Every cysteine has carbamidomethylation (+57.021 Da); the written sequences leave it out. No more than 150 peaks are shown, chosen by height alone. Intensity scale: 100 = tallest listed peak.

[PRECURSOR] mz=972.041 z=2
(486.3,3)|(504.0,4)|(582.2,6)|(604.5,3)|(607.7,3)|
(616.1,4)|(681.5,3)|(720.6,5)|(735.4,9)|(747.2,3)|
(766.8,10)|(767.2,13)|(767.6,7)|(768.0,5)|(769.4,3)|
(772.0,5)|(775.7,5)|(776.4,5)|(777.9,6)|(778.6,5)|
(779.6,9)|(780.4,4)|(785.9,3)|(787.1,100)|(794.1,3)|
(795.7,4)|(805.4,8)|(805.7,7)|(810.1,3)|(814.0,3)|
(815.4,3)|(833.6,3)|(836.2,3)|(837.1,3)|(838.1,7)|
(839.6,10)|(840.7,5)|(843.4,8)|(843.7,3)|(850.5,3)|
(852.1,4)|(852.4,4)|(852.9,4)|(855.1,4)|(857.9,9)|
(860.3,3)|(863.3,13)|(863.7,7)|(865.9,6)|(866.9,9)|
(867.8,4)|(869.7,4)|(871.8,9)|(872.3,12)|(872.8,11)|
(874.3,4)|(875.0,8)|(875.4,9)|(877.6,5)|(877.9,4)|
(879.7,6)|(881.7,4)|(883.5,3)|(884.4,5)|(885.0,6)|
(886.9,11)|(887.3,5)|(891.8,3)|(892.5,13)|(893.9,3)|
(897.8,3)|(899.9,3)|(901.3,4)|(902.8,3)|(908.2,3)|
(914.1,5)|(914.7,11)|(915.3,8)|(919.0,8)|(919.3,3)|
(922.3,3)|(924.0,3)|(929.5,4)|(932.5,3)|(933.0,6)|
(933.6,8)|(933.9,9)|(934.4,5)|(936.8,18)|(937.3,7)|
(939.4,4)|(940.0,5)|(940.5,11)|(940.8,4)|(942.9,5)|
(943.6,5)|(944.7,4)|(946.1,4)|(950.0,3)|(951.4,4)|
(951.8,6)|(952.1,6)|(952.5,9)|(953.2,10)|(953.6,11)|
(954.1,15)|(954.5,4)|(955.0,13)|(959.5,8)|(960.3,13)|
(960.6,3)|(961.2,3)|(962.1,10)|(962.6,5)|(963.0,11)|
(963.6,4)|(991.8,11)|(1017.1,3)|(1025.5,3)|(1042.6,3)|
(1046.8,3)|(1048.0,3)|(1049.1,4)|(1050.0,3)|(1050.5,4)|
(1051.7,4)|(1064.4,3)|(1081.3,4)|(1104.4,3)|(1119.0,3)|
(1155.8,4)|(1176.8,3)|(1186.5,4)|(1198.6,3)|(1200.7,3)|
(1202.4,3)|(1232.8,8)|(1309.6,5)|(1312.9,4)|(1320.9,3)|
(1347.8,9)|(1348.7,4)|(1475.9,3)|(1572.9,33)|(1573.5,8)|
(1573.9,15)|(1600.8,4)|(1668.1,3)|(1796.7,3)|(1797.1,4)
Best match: AVSIPKDQIVSSLTEVEK
Match probability: 99%
Modifications: none
Monoisotopic mass: 1942.0623 Da
Cleavages seen: 10 of 17
Precursor neutral mass: 1942.067 Da
Termini: one end was not made by the enzyme
Residues whose order the peaks leave open: V2-I4, S12-E17
Peak annotations:
y7	805.4
y8 +S	892.5
y11 +QIV	1232.8
y12 +D	1347.8
y13 +K	1475.9
y14 +P	1572.9
y14(2+)	787.1
y17(2+) +VSI	936.8
b8	839.6
b9 +I	952.5
b17	1797.1
y8-NH3	875.4
b13-H2O	1320.9
precursor-H2O(2+)	963.0
b8 13C	840.7
y12 13C	1348.7

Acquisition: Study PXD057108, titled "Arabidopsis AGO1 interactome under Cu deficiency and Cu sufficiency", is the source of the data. organism=Arabidopsis thaliana. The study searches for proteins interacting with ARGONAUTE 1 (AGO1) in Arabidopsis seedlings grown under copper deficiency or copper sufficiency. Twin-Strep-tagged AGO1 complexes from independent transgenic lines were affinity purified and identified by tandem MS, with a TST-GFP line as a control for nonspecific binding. Proteins were digested with trypsin. MS/MS on Orbitrap Fusion, fragmentation by CID. Fragments were measured at unit resolution, so match them within 0.5 m/z.